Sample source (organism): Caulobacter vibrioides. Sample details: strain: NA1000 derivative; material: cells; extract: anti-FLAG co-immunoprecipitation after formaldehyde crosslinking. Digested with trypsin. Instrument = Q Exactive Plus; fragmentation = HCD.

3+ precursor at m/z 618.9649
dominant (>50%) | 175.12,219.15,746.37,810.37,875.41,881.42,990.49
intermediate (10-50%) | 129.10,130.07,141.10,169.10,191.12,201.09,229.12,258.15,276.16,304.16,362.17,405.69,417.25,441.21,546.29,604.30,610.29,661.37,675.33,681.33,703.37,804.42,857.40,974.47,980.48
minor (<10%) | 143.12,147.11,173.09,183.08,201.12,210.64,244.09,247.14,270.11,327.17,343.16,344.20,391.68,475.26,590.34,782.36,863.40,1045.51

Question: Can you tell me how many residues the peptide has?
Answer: The peptide is 18 residues long.

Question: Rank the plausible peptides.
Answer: VTGHSGAAEAVEAEELER (confident, 99%)

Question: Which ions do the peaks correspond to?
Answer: 875.41: y7, 881.42: b10, 746.37: y6, 175.12: y1, 810.37: b9, 675.33: y5, 546.29: y4, 441.21: b10 2+, 857.40: y7-H2O, 681.33: b8, 201.09: AE internal, 417.25: y3, 405.69: b9 2+, 974.47: y8, 304.16: y2, 610.29: b7, 980.48: b11, 258.15: b3, 229.12: VE internal, 1045.51: y9, 863.40: b10-H2O, 201.12: b2, 173.09: AE-CO internal, 183.08: AE-H2O internal, 343.16: AAEA internal

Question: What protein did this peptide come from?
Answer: Ferrous iron transport protein A (CCNA_00748, A0A0H3C4I3), residues 37 to 54.

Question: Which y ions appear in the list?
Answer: y1, y2, y3, y4, y5, y6, y7, y8 and y9.

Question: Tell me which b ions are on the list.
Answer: b2, b3, b7, b8, b9, b10 and b11.

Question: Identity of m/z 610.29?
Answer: Peak m/z 610.29 -> b7: the first 7 residues (VTGHSGA), charge 1+.